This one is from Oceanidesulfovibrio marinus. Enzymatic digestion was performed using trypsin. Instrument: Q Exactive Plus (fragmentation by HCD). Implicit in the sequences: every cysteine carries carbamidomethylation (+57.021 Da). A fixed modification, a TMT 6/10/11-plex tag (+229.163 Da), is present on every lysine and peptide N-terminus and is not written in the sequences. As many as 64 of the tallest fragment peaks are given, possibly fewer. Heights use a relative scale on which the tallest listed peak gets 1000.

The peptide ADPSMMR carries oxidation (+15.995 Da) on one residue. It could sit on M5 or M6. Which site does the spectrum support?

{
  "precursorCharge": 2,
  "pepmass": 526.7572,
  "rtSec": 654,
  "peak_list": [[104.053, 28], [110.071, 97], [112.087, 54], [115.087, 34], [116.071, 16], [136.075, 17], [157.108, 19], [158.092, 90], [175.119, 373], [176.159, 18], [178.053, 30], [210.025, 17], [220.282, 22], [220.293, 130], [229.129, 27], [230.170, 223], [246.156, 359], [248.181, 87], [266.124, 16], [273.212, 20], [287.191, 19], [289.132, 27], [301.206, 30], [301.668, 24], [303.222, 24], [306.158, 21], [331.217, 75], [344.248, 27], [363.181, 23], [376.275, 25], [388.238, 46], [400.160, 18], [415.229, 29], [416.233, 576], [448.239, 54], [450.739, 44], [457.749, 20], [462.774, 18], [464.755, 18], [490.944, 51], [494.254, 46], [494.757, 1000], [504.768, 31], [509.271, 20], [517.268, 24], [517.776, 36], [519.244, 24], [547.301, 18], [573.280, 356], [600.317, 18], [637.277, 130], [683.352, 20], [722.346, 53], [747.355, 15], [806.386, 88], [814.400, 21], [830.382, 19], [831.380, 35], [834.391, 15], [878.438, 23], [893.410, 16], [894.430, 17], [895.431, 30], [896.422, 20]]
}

Ion evidence (y2 at 306.158 and b5 at 747.355) fits M5, not M6. The peptide is ADPSM[Oxidation]MR; the site is M5.

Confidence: firm, 99%
Fragment annotation: {"immonium M": 104.053, "immonium R-NH3": 112.087, "y1-H2O": 157.108, "y1-NH3": 158.092, "y1": 175.119, "cleaved tag": 230.170, "a1": 273.212, "y2-NH3": 289.132, "b1": 301.206, "y2": 306.158, "a2": 388.238, "b2": 416.233, "p-CH4SO 2+": 494.757, "y5-CH4SO": 573.280, "b4": 600.317, "y5": 637.277, "b5-CH4SO": 683.352, "b5": 747.355, "b6-CH4SO": 814.400}